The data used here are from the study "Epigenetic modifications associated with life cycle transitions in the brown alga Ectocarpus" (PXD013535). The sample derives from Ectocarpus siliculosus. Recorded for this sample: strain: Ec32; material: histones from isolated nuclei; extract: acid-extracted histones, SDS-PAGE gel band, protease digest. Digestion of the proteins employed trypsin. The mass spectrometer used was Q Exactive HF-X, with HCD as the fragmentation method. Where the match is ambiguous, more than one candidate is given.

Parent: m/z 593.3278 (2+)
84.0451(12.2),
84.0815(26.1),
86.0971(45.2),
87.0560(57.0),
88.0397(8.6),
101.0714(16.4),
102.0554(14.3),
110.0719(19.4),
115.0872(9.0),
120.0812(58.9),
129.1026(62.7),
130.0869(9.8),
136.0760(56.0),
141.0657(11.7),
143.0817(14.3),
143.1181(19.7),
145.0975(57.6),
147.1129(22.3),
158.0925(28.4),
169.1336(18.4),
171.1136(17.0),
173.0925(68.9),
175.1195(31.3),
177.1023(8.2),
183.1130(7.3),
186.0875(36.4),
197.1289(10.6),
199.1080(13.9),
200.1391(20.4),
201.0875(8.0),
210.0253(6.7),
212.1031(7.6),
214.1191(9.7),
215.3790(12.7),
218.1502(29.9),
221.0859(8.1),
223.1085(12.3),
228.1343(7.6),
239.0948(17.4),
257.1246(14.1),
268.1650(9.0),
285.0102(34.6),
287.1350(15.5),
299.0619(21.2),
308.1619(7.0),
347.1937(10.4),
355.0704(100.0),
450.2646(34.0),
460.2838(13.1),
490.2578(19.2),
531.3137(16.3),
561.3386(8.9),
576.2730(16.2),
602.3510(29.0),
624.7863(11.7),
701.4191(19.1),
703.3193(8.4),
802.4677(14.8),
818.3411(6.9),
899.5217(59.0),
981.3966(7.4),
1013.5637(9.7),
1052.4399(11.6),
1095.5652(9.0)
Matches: {"TANPTVAALEAK": "confident"}
PTMs: none | Formula: C51H88N14O18 | Calculated monoisotopic mass: 1184.6401 Da | Mass error: +0.8 ppm | Share of listed intensity explained: 45% | Bonds covered: 9 of 11 | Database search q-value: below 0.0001 | Taxon: Ectocarpus siliculosus | Order not shown by the fragments: T1-A2, A8-L9
Peak labels: [(147.1129, "y1"), (218.1502, "y2"), (347.1937, "y3"), (531.3137, "y5"), (602.3510, "y6"), (701.4191, "y7"), (802.4677, "y8"), (899.5217, "y9"), (450.2646, "y9^2+"), (1013.5637, "y10"), (173.0925, "b2"), (287.1350, "b3"), (129.1026, "y1-H2O"), (130.0869, "y1-NH3"), (200.1391, "y2-H2O"), (145.0975, "a2"), (84.0451, "immonium E-H2O"), (84.0815, "immonium K-NH3"), (86.0971, "immonium L/I"), (87.0560, "immonium N"), (102.0554, "immonium E")]